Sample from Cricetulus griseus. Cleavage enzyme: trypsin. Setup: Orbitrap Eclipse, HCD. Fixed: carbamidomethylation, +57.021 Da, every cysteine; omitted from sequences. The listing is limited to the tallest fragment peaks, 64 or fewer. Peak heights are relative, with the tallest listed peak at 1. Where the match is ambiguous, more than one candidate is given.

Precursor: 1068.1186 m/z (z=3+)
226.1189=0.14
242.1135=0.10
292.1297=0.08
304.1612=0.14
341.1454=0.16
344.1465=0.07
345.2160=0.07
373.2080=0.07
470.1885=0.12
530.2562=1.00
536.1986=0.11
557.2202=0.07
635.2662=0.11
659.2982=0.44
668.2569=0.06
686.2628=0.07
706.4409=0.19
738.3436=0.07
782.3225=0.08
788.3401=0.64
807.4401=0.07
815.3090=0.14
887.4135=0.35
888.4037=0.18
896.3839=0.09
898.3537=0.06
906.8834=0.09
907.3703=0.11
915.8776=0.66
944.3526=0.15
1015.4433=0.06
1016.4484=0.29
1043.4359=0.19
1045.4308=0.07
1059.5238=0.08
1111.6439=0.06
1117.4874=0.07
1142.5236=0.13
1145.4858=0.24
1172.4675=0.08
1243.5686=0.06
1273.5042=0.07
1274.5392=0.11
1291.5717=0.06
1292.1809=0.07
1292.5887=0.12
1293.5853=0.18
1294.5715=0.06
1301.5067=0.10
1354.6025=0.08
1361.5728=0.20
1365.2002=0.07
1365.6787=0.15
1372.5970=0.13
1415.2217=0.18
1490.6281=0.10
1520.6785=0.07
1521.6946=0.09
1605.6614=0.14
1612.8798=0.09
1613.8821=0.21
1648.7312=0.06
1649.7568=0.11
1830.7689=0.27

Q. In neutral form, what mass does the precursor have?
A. It is 3201.334 Da, since (m/z − 1.00728) × 3 gives that value.

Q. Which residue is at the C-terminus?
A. The residue is arginine (R).

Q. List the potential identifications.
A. YQDEVFGGFVTEPQDESEEEVEEPEER
P(correct): 99%

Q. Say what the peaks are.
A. [(304.1612, "y2"), (530.2562, "y4"), (659.2982, "y5"), (788.3401, "y6"), (887.4135, "y7"), (1016.4484, "y8"), (1145.4858, "y9"), (1274.5392, "y10"), (1361.5728, "y11"), (1490.6281, "y12"), (1605.6614, "y13"), (1830.7689, "y15"), (915.8776, "y15^2"), (292.1297, "b2"), (536.1986, "b4"), (635.2662, "b5"), (782.3225, "b6"), (896.3839, "b8"), (1043.4359, "b9"), (1142.5236, "b10"), (1243.5686, "b11"), (1372.5970, "b12"), (906.8834, "y15-H2O^2"), (907.3703, "y15-NH3^2"), (1354.6025, "b12-H2O"), (226.1189, "int. PQ"), (341.1454, "int. PQD"), (344.1465, "int. DEV"), (470.1885, "int. EPQD"), (557.2202, "int. PQDES"), (686.2628, "int. PQDESE")]

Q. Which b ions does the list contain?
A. b2, b4, b5, b6, b8, b9, b10, b11 and b12.